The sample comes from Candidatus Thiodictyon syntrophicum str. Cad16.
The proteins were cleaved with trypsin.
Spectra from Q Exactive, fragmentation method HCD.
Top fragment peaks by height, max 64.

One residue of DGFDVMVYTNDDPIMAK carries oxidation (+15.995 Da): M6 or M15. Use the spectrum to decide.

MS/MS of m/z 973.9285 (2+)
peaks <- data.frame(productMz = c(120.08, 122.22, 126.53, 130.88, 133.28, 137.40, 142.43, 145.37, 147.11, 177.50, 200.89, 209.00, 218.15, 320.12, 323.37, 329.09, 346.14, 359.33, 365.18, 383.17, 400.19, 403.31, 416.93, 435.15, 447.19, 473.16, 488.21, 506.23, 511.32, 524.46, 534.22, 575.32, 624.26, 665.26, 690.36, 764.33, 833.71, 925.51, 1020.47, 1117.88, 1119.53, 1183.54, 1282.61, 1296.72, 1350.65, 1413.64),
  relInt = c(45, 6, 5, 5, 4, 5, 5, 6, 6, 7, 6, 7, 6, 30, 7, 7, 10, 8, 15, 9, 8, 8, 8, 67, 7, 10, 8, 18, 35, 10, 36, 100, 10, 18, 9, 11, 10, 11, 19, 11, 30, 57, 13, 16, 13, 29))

With the modification at M15, the peptide reads DGFDVMVYTNDDPIM[+15.9949]AK. Compatible with y5 at 575.32, y9 at 1020.47 and y10 at 1183.54: M15. Not compatible: M6.

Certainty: 99%
Fragment ions: imm F at 120.08, y1 at 147.11, y2 at 218.15, b3 at 320.12, internal DVM at 346.14, y3 at 365.18, b4 at 435.15, a5 at 506.23, y5-CH4SO at 511.32, b5 at 534.22, y5 at 575.32, b6 at 665.26, y6 at 690.36, b7 at 764.33, y9 at 1020.47, y10-CH4SO at 1119.53, y10 at 1183.54, y11 at 1282.61, y12 at 1413.64